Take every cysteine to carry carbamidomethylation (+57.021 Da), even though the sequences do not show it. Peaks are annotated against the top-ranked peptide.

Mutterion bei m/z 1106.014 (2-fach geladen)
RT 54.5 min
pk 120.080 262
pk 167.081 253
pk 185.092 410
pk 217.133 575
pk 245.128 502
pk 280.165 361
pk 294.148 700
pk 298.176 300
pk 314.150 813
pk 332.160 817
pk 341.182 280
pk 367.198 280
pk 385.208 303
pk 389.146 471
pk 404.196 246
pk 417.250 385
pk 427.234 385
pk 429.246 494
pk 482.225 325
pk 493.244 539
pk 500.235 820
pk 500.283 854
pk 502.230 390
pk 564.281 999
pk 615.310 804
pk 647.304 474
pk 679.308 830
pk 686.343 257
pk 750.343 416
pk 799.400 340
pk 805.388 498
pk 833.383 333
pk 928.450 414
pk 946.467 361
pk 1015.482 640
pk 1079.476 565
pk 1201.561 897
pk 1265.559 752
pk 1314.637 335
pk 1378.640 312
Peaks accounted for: {"294.148": "y2", "493.244": "y4", "564.281": "y5", "679.308": "y6", "750.343": "y7", "1079.476": "y10", "1265.559": "y11", "1378.640": "y12", "245.128": "b2", "332.160": "b3", "647.304": "b6", "833.383": "b7", "946.467": "b8", "404.196": "y3-H2O", "429.246": "y4-CH4SO", "500.283": "y5-CH4SO", "615.310": "y6-CH4SO", "686.343": "y7-CH4SO", "1015.482": "y10-CH4SO", "1314.637": "y12-CH4SO", "314.150": "b3-H2O", "427.234": "b4-H2O", "928.450": "b8-H2O", "1201.561": "b10-H2O", "217.133": "a2", "805.388": "a7", "167.081": "internal PS-H2O", "185.092": "internal PS", "280.165": "internal PSI-H2O", "298.176": "internal PSI", "385.208": "internal PSIS", "389.146": "internal SDW", "500.235": "internal PSISD", "502.230": "internal ISDW", "120.080": "immonium F"}
Top hit: FPSISDWIWSNQAN[Deamidated]AAQM[Oxidation]K
ID confidence: 99%
Competing matches: none in contention
Modified residues: deamidation on N14 and oxidation on M18; Matched intensity: 92%; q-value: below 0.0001

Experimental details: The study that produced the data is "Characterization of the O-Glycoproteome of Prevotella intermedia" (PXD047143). The biological material was derived from Prevotella intermedia ATCC 25611 = DSM 20706. Sample details: strain: ATCC 25611. Peptides were produced with trypsin as the protease. The instrument in this experiment was Orbitrap Fusion Lumos.